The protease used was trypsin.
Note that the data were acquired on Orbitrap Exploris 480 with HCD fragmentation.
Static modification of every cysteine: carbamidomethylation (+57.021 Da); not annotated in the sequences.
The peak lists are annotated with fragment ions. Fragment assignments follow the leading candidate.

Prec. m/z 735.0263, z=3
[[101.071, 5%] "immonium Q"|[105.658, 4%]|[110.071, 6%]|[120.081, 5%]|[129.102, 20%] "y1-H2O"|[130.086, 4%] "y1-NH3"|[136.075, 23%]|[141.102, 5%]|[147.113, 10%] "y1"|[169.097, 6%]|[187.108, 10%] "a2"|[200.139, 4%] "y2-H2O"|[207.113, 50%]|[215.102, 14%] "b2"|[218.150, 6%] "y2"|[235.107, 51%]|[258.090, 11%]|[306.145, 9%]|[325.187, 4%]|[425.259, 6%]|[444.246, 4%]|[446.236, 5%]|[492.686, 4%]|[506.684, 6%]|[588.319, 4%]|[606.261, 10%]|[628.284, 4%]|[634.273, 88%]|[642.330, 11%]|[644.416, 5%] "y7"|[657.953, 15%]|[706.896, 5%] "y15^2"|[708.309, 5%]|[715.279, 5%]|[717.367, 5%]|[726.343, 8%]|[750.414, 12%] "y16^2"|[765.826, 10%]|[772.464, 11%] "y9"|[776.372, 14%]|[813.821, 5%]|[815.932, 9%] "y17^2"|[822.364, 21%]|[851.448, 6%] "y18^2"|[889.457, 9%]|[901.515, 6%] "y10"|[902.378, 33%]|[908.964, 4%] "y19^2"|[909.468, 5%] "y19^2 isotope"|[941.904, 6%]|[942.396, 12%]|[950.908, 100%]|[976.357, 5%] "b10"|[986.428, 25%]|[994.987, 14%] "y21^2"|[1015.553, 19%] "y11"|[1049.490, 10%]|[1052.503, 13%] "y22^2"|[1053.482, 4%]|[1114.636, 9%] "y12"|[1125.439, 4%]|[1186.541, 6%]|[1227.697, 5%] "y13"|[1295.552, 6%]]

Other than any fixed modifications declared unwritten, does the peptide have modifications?
No, nothing to report.

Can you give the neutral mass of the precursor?
2202.057 Da, obtained as 3 × (m/z − 1.00728).

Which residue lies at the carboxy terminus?
K (lysine).

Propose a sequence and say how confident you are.
VDGDDAMSGQLVNEGAGAGKIAK
Est. probability: 99%
Looks chimeric with: AYAPCIDNDHCLGICGNQK (3+, m/z 735.99): 235.11 b2 | 306.15 b3 | 446.24 y4 | 776.37 y7 | 889.46 y8 | 1049.49 y9 | 1186.54 y10